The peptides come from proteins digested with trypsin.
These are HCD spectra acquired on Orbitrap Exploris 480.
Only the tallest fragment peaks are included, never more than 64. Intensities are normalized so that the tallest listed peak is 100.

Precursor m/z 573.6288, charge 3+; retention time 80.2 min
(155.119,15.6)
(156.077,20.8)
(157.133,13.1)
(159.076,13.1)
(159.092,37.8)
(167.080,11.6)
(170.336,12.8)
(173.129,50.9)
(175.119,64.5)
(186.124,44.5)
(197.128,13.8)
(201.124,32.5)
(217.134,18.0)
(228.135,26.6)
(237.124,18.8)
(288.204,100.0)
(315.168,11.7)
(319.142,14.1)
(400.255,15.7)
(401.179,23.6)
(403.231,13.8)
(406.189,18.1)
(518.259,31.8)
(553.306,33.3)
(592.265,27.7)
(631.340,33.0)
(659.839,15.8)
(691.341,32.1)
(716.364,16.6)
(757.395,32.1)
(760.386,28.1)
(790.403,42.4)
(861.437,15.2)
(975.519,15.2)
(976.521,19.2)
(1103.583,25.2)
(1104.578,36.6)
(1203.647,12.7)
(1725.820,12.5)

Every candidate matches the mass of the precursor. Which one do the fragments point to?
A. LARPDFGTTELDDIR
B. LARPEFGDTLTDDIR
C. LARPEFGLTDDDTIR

A fits best. A count of matched b and y ions gives 9 for A, 4 for B and 2 for C.

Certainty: 0.99
Fragment annotation: 157.133 -> a2, 175.119 -> y1, 288.204 -> y2, 403.231 -> y3, 518.259 -> y4, 553.306 -> b5, 631.340 -> y5, 757.395 -> b7, 760.386 -> y6, 861.437 -> y7